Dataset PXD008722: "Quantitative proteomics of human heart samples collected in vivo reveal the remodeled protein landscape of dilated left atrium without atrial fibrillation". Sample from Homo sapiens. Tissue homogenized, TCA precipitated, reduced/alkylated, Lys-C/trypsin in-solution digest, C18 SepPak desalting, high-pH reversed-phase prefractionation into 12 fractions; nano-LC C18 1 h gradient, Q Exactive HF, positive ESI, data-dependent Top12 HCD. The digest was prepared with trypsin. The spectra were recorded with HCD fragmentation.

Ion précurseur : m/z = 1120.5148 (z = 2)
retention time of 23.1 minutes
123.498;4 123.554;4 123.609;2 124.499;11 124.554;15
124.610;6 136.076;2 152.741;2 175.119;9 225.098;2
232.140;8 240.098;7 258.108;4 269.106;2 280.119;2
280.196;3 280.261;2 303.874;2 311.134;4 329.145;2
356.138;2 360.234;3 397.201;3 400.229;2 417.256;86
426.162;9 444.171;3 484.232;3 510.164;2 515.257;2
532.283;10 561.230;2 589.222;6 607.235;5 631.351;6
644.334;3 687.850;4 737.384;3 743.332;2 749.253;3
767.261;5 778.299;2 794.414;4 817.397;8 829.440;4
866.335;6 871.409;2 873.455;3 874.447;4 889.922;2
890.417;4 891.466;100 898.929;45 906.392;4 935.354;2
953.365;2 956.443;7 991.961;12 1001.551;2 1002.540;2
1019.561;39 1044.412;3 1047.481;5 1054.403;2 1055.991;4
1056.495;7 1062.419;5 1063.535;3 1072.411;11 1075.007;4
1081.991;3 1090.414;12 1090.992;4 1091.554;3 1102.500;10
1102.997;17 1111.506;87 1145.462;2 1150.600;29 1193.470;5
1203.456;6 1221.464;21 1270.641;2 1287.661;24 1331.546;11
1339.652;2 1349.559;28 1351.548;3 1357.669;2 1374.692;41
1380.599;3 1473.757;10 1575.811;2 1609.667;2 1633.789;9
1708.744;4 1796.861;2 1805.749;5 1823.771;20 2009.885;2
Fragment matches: y1 +R at 175.119 | y2 +G at 232.140 | y3 +K at 360.234 | y4 +G at 417.256 | y5 +D at 532.283 | y6 +V at 631.351 | y7 +Y at 794.414 | y8 +P at 891.466 | y9 +K at 1019.561 | y10 +M at 1150.600 | y11 +H at 1287.661 | y11²⁺ at 644.334 | y12 +S at 1374.692 | y12²⁺ at 687.850 | y13 +V at 1473.757 | y13²⁺ at 737.384 | y14 +C[Carbamidomethyl] at 1633.789 | y14²⁺ at 817.397 | y15 +Y at 1796.861 | y15²⁺ at 898.929 | y16²⁺ +D at 956.443 | y17²⁺ +A at 991.961 | y18²⁺ +Q at 1055.991 | b2 +EQ at 258.108 | b3 +A at 329.145 | b4 +D at 444.171 | b5 +Y at 607.235 | b6 +C[Carbamidomethyl] at 767.261 | b7 +V at 866.335 | b8 +S at 953.365 | b9 +H at 1090.414 | b10 +M at 1221.464 | b11 +K at 1349.559 | b13 +PY at 1609.667 | b14 +V at 1708.744 | b15 +D at 1823.771 | y4-NH3 at 400.229 | y5-NH3 at 515.257 | y8-H2O at 873.455 | y8-NH3 at 874.447 | y9-H2O at 1001.551 | y9-NH3 at 1002.540 | y11-NH3 at 1270.641 | y12-NH3 at 1357.669 | y15-H2O²⁺ at 889.922 | y15-NH3²⁺ at 890.417 | y18-NH3²⁺ at 1047.481 | b2-H2O at 240.098 | b3-H2O at 311.134 | b4-H2O at 426.162 | b5-H2O at 589.222 | b6-H2O at 749.253 | b8-H2O at 935.354 | b9-H2O at 1072.411 | b10-H2O at 1203.456 | b11-H2O at 1331.546 | b15-H2O at 1805.749 | a10 at 1193.470 | p-H2O²⁺ at 1111.506 | internal-SH at 225.098 | internal-HM at 269.106 | internal-SHM at 356.138 | internal-HMK at 397.201 | internal-SHMK at 484.232 | internal-ADYC[Carbamidomethyl] at 510.164 | Imm-Y at 136.076 | y18²⁺+i at 1056.495
Ranking:
#1 EQADYC[Carbamidomethyl]VSHMKPYVDGKGR	0.99
Mods: carbamidomethylation on C6
Formula: C95H146N28O31S2
Monoisotopic mass: 2239.0150 Da
Mass error: +0.0 ppm
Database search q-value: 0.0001
Organism: Homo sapiens
Precursor neutral mass: 2239.015 Da